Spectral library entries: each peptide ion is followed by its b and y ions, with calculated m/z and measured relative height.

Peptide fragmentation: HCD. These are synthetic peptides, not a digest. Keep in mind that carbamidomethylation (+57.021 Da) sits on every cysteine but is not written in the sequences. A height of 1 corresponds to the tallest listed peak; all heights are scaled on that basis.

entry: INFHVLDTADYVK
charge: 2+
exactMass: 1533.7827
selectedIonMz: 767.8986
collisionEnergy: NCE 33
masses: [924.467, 811.383, 696.356, 147.113, 246.181, 228.134, 595.309, 409.245]
heights: [1.00, 0.51, 0.38, 0.29, 0.26, 0.13, 0.12, 0.09]
label: ["y8", "y7", "y6", "y1", "y2", "b2", "y5", "y3"]

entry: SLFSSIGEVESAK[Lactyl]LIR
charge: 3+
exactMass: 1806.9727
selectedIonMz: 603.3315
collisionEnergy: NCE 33
masses: [759.472, 888.515, 201.123, 601.403, 175.119, 401.287, 1173.647, 672.440, 288.203, 987.583, 348.192, 1116.626, 821.404, 301.205, 435.224, 380.240, 336.724, 692.361, 1286.731, 635.340, 522.256, 920.472]
heights: [1.00, 0.79, 0.42, 0.41, 0.39, 0.36, 0.34, 0.34, 0.34, 0.29, 0.09, 0.07, 0.06, 0.06, 0.06, 0.05, 0.04, 0.04, 0.03, 0.03, 0.02, 0.02]
label: ["y6", "y7", "b2", "y4", "y1", "y3", "y10", "y5", "y2", "y8", "b3", "y9", "b8", "y4++", "b4", "y6++", "y5++", "b7", "y11", "b6", "b5", "b9"]

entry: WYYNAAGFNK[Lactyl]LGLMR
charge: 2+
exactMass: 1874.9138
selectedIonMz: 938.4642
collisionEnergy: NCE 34
masses: [1107.598, 1178.635, 1363.715, 1526.778, 175.119, 1249.672, 350.150, 476.265, 903.508, 1050.576, 589.349, 789.465, 513.213, 306.159, 1689.842, 698.293, 419.243]
heights: [1.00, 0.97, 0.53, 0.53, 0.48, 0.46, 0.43, 0.31, 0.30, 0.21, 0.20, 0.14, 0.10, 0.10, 0.09, 0.06, 0.04]
label: ["y9", "y10", "y12", "y13", "y1", "y11", "b2", "y4", "y7", "y8", "y5", "y6", "b3", "y2", "y14", "b5", "y3"]

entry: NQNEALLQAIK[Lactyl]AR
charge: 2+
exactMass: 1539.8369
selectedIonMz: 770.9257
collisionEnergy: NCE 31
masses: [871.536, 758.452, 243.109, 1055.657, 1298.743, 984.620, 630.393, 175.119, 446.272, 559.356, 246.156, 486.194, 1184.700, 357.152, 670.315, 557.231, 783.400, 911.458, 982.495, 1095.579]
heights: [1.00, 0.78, 0.63, 0.56, 0.55, 0.55, 0.41, 0.40, 0.40, 0.29, 0.28, 0.27, 0.25, 0.15, 0.11, 0.10, 0.04, 0.04, 0.02, 0.02]
label: ["y7", "y6", "b2", "y9", "y11", "y8", "y5", "y1", "y3", "y4", "y2", "b4", "y10", "b3", "b6", "b5", "b7", "b8", "b9", "b10"]

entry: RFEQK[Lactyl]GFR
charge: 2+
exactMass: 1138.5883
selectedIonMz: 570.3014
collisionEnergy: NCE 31
masses: [175.119, 983.495, 818.416, 433.219, 965.484, 707.383, 836.426, 761.394, 379.209, 579.325, 304.177, 409.711, 381.201, 322.187, 492.251, 483.246]
heights: [1.00, 0.61, 0.45, 0.40, 0.37, 0.33, 0.33, 0.33, 0.14, 0.12, 0.11, 0.10, 0.05, 0.04, 0.01, 0.01]
label: ["y1", "y7", "b6", "b3", "b7", "y5", "y6", "b5", "y3", "y4", "b2", "b6++", "b5++", "y2", "y7++", "b7++"]

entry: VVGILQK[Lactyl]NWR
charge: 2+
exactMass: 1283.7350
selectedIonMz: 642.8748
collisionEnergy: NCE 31
masses: [1086.605, 916.500, 256.166, 199.144, 803.416, 175.119, 675.357, 458.754, 475.241, 369.250, 1029.584, 1185.674, 361.198, 402.212, 543.806, 482.334, 610.392, 462.779, 1110.631, 810.508]
heights: [1.00, 0.81, 0.48, 0.41, 0.40, 0.38, 0.30, 0.19, 0.14, 0.12, 0.08, 0.05, 0.05, 0.02, 0.02, 0.01, 0.01, 0.01, 0.01, 0.01]
label: ["y8", "y6", "b3", "b2", "y5", "y1", "y4", "y6++", "y3", "b4", "y7", "y9", "y2", "y5++", "y8++", "b5", "b6", "b8++", "b9", "b7"]

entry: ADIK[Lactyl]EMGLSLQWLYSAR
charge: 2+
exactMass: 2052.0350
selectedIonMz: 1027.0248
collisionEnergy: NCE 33
masses: [1293.695, 1123.589, 1424.735, 1553.778, 496.251, 795.415, 333.188, 923.473, 1236.674, 1036.557, 175.119, 609.336, 500.271, 629.314, 300.155, 246.156, 187.071, 1753.894, 817.376, 930.460, 760.355]
heights: [1.00, 0.85, 0.68, 0.59, 0.40, 0.36, 0.35, 0.34, 0.31, 0.30, 0.27, 0.24, 0.18, 0.12, 0.09, 0.09, 0.06, 0.05, 0.04, 0.04, 0.04]
label: ["y11", "y9", "y12", "y13", "y4", "y6", "y3", "y7", "y10", "y8", "y1", "y5", "b4", "b5", "b3", "y2", "b2", "y14", "b7", "b8", "b6"]

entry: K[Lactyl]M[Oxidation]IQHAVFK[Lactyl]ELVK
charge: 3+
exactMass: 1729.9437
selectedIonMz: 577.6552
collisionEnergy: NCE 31
masses: [147.113, 363.684, 835.492, 589.301, 399.202, 571.832, 934.561, 246.181, 692.403, 686.850, 1005.598, 726.360, 348.159, 688.424, 359.265, 896.466, 622.329, 461.243, 765.921, 1043.534, 1142.657, 418.250, 797.397, 344.716, 231.125, 448.737, 503.303, 1270.715]
heights: [1.00, 0.14, 0.13, 0.08, 0.08, 0.07, 0.07, 0.06, 0.06, 0.05, 0.05, 0.04, 0.04, 0.04, 0.03, 0.03, 0.03, 0.02, 0.02, 0.02, 0.02, 0.02, 0.01, 0.01, 0.01, 0.01, 0.01, 0.01]
label: ["y1", "b5++", "y6", "b4", "b6++", "y9++", "y7", "y2", "y11++", "b10++", "y8", "b5", "b2", "y5", "y3", "b7", "b9++", "b3", "y12++", "b8", "y9", "y6++", "b6", "y5++", "b3++", "b7++", "y8++", "y10"]

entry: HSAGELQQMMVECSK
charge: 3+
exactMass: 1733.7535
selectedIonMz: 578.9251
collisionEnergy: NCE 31
masses: [147.113, 482.199, 234.145, 753.327, 622.286, 298.145, 394.175, 426.204, 595.283, 523.218, 723.342, 851.401, 362.175, 884.367, 1012.426, 982.441, 491.724, 353.157, 606.779, 627.288, 1113.482, 671.300]
heights: [1.00, 0.56, 0.52, 0.35, 0.33, 0.28, 0.24, 0.23, 0.23, 0.22, 0.12, 0.11, 0.10, 0.09, 0.08, 0.08, 0.07, 0.05, 0.05, 0.03, 0.01, 0.01]
label: ["y1", "b5", "y2", "y6", "y5", "b6++", "y3", "b8++", "b6", "y4", "b7", "b8", "b7++", "y7", "y8", "b9", "b9++", "b4", "b11++", "y10++", "b10", "b12++"]

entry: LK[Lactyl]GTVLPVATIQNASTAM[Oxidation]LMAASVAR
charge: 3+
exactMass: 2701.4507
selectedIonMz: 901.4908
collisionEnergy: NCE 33
masses: [175.119, 314.207, 1036.528, 569.291, 1224.608, 1137.575, 574.331, 684.429, 705.371, 246.156, 1666.937, 371.229, 1409.688, 965.491, 833.972, 1295.645, 1179.624, 503.294, 818.455, 391.245]
heights: [1.00, 0.57, 0.29, 0.28, 0.28, 0.27, 0.21, 0.21, 0.16, 0.15, 0.15, 0.14, 0.14, 0.14, 0.13, 0.13, 0.12, 0.12, 0.12, 0.11]
label: ["y1", "b2", "y10", "y11++", "y12", "y11", "y6", "b6", "y7", "y2", "b16", "b3", "y14", "y9", "b16++", "y13", "b23++", "y5", "y8", "b7++"]

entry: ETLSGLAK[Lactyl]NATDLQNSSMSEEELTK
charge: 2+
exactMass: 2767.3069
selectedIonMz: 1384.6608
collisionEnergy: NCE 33
masses: [835.404, 1254.552, 1140.509, 1053.477, 248.160, 619.330, 1382.610, 490.287, 1495.694, 1782.806, 1711.769, 601.319, 1896.849, 361.245, 1610.721, 966.445, 748.372, 147.113, 488.235, 231.098, 672.356, 431.214]
heights: [1.00, 0.79, 0.69, 0.56, 0.46, 0.45, 0.45, 0.42, 0.41, 0.40, 0.39, 0.39, 0.35, 0.34, 0.31, 0.30, 0.26, 0.19, 0.18, 0.15, 0.14, 0.14]
label: ["y7", "y11", "y10", "y9", "y2", "y5", "y12", "y4", "y13", "y16", "y15", "b6", "y17", "y3", "y14", "y8", "y6", "y1", "b5", "b2", "b7", "b4"]

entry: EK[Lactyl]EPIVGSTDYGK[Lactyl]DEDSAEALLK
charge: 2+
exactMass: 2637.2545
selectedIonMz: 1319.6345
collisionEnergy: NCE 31
masses: [1090.526, 1090.534, 459.209, 330.166, 768.414, 1870.855, 1347.664, 373.281, 669.345, 444.318, 813.381, 912.467, 896.910, 573.361, 260.197, 825.435, 1128.542, 147.113, 1969.924, 1013.515, 1033.458, 556.261, 1290.642, 731.430, 985.465, 975.499, 1813.834, 863.905, 644.398, 1625.754]
heights: [1.00, 1.00, 0.60, 0.40, 0.35, 0.32, 0.29, 0.14, 0.12, 0.09, 0.09, 0.08, 0.08, 0.08, 0.08, 0.07, 0.07, 0.07, 0.05, 0.05, 0.04, 0.04, 0.04, 0.02, 0.02, 0.02, 0.02, 0.02, 0.02, 0.01]
label: ["y10", "y20++", "b3", "b2", "b6", "y17", "y12", "y3", "b5", "y4", "y14++", "b8", "b15++", "y5", "y2", "b7", "b10", "y1", "y18", "b9", "b18++", "b4", "y11", "y7", "y18++", "y9", "y16", "y15++", "y6", "y14"]